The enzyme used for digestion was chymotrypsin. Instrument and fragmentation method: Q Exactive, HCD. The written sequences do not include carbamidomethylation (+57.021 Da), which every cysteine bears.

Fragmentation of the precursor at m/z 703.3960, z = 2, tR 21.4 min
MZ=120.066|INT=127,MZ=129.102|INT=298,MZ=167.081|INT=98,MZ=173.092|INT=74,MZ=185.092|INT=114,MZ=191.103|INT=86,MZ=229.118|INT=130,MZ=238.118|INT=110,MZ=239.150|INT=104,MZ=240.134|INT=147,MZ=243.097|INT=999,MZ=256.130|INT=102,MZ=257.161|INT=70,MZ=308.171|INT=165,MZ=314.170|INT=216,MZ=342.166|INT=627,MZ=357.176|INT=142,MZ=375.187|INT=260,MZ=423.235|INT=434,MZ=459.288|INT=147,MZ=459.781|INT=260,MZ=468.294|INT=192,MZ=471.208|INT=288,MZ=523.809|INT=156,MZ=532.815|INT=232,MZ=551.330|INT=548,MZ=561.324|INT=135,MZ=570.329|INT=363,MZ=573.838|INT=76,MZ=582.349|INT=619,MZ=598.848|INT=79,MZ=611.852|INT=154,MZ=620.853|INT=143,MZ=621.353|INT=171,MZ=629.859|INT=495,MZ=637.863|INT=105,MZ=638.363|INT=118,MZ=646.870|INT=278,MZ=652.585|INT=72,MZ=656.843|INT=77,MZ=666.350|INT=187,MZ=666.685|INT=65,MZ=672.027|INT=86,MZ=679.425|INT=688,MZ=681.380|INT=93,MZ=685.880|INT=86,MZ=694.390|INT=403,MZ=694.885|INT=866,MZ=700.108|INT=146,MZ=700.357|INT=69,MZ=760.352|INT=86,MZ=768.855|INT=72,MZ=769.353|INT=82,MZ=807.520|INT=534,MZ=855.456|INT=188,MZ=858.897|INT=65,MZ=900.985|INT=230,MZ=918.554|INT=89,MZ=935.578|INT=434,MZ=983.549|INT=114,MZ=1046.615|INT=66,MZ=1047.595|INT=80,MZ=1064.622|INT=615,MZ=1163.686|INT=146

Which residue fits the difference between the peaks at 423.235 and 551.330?
Observed difference: 128.095. Matching residue: lysine (K). Residue mass: 128.095.

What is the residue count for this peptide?
A total of 11 residues.

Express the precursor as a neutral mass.
1404.777 Da. Working: subtract the proton mass 1.00728 from the m/z, then multiply by 2.

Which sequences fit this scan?
(ac)-AEVEQKKKRTF
Conf.: 99%

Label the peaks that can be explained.
243.097 b2, 694.885 precursor-NH3++, 679.425 y5, 342.166 b3, 582.349 y9++, 1064.622 y8, 551.330 y4, 807.520 y6, 423.235 y3, 935.578 y7, 694.390 precursor-H2O++, 570.329 b9++, 471.208 b4, 646.870 y10++, 459.781 y7-NH3++, 532.815 y8++, 314.170 a3, 468.294 y7++, 855.456 b7, 621.353 b10++ isotope, 523.809 y8-H2O++, 611.852 b10-H2O++, 459.288 y7-H2O++, 1163.686 y9, 620.853 b10++, 357.176 int. VEQ, 561.324 b9-H2O++, 229.118 int. EV, 638.363 y10-H2O++ isotope, 983.549 b8, 637.863 y10-H2O++, 918.554 y7-NH3, 1047.595 y8-NH3, 573.838 y9-NH3++, 257.161 int. QK, 1046.615 y8-H2O